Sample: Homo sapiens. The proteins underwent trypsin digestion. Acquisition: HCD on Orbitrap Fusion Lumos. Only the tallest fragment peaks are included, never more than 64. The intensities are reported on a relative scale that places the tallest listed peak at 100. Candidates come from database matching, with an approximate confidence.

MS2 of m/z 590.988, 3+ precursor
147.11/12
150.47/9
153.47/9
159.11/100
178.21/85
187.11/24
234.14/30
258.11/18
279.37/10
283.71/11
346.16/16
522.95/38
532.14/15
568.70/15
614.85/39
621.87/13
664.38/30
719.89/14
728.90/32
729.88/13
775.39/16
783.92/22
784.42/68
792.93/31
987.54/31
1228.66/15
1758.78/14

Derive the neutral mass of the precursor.
First m/z − 1.00728, then × 3: 1769.942 Da.

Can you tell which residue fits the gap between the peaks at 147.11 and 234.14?
The gap amounts to 87.03; the matching residue is serine (S) at residue mass 87.03.

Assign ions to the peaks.
147.11 → y1
159.11 → a2
187.11 → b2
234.14 → y2
258.11 → internal-QE
614.85 → y9(2+)
664.38 → y10(2+)
719.89 → y11-H2O(2+)
728.90 → y11(2+)
783.92 → y12-H2O(2+)
784.42 → b7
792.93 → y12(2+)
987.54 → y7
1228.66 → y9

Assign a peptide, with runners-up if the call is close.
SVQEVLQK[GG]HFNISK (confidence 98%)